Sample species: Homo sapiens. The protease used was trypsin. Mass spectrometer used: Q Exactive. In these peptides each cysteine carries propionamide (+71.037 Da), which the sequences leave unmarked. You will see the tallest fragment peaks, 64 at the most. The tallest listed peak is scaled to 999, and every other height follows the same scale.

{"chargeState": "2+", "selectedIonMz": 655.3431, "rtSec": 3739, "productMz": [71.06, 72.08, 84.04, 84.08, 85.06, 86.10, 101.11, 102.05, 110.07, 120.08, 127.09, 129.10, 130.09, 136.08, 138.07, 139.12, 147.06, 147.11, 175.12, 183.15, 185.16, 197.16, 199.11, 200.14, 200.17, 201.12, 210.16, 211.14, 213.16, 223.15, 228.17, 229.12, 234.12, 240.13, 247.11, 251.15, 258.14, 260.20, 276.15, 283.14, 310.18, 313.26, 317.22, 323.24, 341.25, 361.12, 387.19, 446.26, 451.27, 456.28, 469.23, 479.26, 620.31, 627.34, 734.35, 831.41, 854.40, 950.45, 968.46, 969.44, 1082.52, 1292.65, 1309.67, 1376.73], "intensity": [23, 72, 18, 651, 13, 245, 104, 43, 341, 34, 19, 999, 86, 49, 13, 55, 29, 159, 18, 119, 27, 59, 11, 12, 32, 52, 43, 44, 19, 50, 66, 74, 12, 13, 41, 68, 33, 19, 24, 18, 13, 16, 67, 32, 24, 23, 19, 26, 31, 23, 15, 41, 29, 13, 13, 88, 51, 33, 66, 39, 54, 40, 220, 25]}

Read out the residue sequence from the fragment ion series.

Precursor m/z = 655.3431, charge = 2+, neutral mass = 1308.672 Da.

Here is the y series, read from the C-terminus and starting from water plus a proton (19.018):
y1 147.11: +128.09 = K
y2 260.20: +113.09 = L/I
y3 317.22: +57.02 = G
y4 446.26: +129.04 = E
y5 620.31: +174.05 = C(+71.04)
y7 854.40: +234.09 = a mass that would fit A + Y, or F + S
y8 969.44: +115.04 = D
y9 1082.52: +113.08 = L/I
Last y -> MH+ (whole peptide): 227.16 = a mass that would fit K + V

b series, N-terminal end first, starting from the mass of a proton (1.007):
b2 228.17: +227.16 = a mass that would fit K + V
b3 341.25: +113.08 = L/I
b4 456.28: +115.03 = D

From these steps alone: <227.16>LD<234.09>CEGLK. Read L as L or I.

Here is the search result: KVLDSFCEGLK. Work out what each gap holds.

- KV: calculated 227.163, observed 227.16
- SF: calculated 234.100, observed 234.09
Its calculated mass is 1308.675 Da, and the precursor gives 1308.672.

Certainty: very high, 99%
Marked peaks: 147.11 is y1, 260.20 is y2, 317.22 is y3, 446.26 is y4, 620.31 is y5, 854.40 is y7, 969.44 is y8, 1082.52 is y9, 228.17 is b2, 341.25 is b3, 456.28 is b4, 129.10 is y1-H2O, 130.09 is y1-NH3, 210.16 is b2-H2O, 211.14 is b2-NH3, 323.24 is b3-H2O, 101.11 is a1, 200.17 is a2, 313.26 is a3, 1309.67 is p, 361.12 is int. CEG, 72.08 is imm(V), 84.04 is imm(E-H2O), 84.08 is imm(K-NH3), 86.10 is imm(L/I), 102.05 is imm(E), 120.08 is imm(F)